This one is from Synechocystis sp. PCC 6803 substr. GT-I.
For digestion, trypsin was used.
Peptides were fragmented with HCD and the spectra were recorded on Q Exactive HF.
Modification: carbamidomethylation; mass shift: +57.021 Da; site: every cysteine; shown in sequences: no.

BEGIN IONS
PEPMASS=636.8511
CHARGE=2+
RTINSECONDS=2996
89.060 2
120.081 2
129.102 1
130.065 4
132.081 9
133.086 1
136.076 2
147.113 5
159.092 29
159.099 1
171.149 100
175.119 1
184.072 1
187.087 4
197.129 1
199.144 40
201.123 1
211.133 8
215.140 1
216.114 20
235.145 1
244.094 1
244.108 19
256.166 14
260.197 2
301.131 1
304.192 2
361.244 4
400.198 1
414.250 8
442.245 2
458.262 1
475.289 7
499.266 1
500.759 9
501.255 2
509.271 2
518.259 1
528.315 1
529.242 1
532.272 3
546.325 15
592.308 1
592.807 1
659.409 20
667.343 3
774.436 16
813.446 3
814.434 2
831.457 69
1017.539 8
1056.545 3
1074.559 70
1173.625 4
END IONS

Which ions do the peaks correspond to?
y1-H2O = 129.102 | y1 = 147.113 | W immonium = 159.092 | a2 = 171.149 | TI-H2O internal = 197.129 | b2 = 199.144 | TI internal = 215.140 | GW-CO internal = 216.114 | GW internal = 244.108 | b3 = 256.166 | y2 = 260.197 | GWG internal = 301.131 | y3 = 361.244 | VGWG internal = 400.198 | a4 = 414.250 | b4 = 442.245 | y4-NH3 = 458.262 | y4 = 475.289 | b5 = 499.266 | y9-NH3++ = 500.759 | y9++ = 509.271 | y5-H2O = 528.315 | y5 = 546.325 | y6 = 659.409 | y7 = 774.436 | y8-H2O = 813.446 | y8-NH3 = 814.434 | y8 = 831.457 | y9 = 1017.539 | y10-H2O = 1056.545 | y10 = 1074.559 | y11 = 1173.625

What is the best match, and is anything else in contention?
VVGWGN(+0.98)LANTIK - 99%

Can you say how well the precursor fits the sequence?
Calculation gives m/z 636.8510, hence an error of +0.2 ppm.

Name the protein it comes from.
Thylakoid-associated single-stranded DNA-binding protein slr1034 (slr1034, P73145), residues 47 to 58.

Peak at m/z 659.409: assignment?
The identity of the m/z 659.409 peak is y6: the last 6 residues (LANTIK), charge 1+.